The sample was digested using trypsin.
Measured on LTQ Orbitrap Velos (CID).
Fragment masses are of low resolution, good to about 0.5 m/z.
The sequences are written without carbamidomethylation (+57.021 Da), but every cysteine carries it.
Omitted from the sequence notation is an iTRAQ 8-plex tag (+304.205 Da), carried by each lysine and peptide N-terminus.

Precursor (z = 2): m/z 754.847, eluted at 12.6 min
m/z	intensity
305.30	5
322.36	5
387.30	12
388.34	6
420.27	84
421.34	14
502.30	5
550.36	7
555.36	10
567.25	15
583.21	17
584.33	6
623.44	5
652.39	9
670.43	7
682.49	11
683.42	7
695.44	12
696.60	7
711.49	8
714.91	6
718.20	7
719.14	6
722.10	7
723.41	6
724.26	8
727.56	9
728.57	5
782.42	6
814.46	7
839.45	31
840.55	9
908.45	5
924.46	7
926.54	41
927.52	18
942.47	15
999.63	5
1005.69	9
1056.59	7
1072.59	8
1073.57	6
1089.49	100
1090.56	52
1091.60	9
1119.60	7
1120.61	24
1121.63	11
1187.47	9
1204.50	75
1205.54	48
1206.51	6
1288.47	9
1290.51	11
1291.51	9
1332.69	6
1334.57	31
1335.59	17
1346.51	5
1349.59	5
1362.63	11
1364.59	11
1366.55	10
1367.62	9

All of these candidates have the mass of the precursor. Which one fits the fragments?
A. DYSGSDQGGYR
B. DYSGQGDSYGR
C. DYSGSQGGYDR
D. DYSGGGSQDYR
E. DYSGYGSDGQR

It is C, DYSGSQGGYDR.

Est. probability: 99%
Annotated peaks:
420.27  b1
421.34  b1 13C
550.36  y5-NH3
555.36  a2
567.25  y5
583.21  b2
584.33  b2 13C
652.39  b3-H2O
670.43  b3
695.44  y6
696.60  y6 13C
727.56  b4
728.57  b4 13C
782.42  y7
814.46  b5
839.45  y8
840.55  y8 13C
908.45  y9-H2O
924.46  b6-H2O
926.54  y9
927.52  y9 13C
942.47  b6
999.63  b7
1056.59  b8
1072.59  y10-NH3
1073.57  y10-NH3 13C
1089.49  y10
1090.56  y10 13C
1334.57  b10
1335.59  b10 13C